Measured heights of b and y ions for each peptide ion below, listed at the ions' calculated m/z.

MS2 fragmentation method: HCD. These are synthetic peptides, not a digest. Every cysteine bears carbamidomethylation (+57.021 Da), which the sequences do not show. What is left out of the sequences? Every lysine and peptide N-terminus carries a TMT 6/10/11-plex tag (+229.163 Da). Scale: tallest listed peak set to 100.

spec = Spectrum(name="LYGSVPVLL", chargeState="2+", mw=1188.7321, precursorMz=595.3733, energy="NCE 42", mz=[132.102,245.186,343.254,344.254,441.307,506.318,563.339,650.371,749.440,846.492,847.492,945.561], intensity=[5,18,25,5,2,16,19,100,90,5,4,9], ann=["y1","y2","b1","y3","y4","b2","b3","b4","b5","b6","y8","b7"])

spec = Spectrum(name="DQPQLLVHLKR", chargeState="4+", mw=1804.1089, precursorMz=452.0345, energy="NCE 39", mz=[175.119,261.511,323.234,345.197,391.764,441.298,444.961,473.256,497.840,532.377,554.382,570.308,618.411,645.461,666.938,698.367,782.520,811.451,881.588], intensity=[13,3,5,44,23,42,1,100,64,1,68,6,12,3,2,11,3,2,2], ann=["y1","y4 3+","y3 2+","b1","y4 2+","y5 2+","y9 3+","b2","y6 2+","y2","y7 2+","b3","y8 2+","y3","y9 2+","b4","y4","b5","y5"])

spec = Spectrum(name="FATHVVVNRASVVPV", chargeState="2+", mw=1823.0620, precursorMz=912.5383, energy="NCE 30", mz=[215.139,314.207,377.239,448.276,549.323,627.369,662.888,686.382,706.404,727.446,755.938,785.451,805.472,841.489,853.999,884.519,940.557,983.588,1039.626,1138.694,1275.753,1376.801,1447.838,1510.869,1609.938], intensity=[25,2,11,9,10,4,2,11,6,1,35,9,100,3,6,7,6,2,11,7,9,6,4,2,4], ann=["y2","y3","b1","b2","b3","b9 2+","b10 2+","b4","b11 2+","y7","b12 2+","b5","b13 2+","y8","b14 2+","b6","y9","b7","y10","y11","y12","y13","y14","b12","b13"])

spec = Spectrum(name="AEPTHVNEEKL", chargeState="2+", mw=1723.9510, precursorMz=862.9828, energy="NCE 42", mz=[301.207,430.250,431.248,489.360,527.303,618.402,628.350,747.445,765.409,861.488,960.556,978.521,1097.615,1198.663,1295.716], intensity=[63,100,12,39,13,22,33,16,45,32,27,12,10,11,24], ann=["b1","b2","y5 2+","y2","b3","y3","b4","y4","b5","y5","y6","b7","y7","y8","y9"])

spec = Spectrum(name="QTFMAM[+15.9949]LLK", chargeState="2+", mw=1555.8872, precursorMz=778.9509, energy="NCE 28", mz=[358.229,376.276,459.276,489.360,602.444,606.345,737.385,749.479,808.422,820.516,951.557,955.458,1068.542,1098.625,1181.626,1199.673], intensity=[85,100,40,35,22,34,35,13,24,16,10,9,6,7,11,13], ann=["b1","y1","b2","y2","y3","b3","b4","y4","b5","y5","y6","b6","b7","y7","b8","y8"])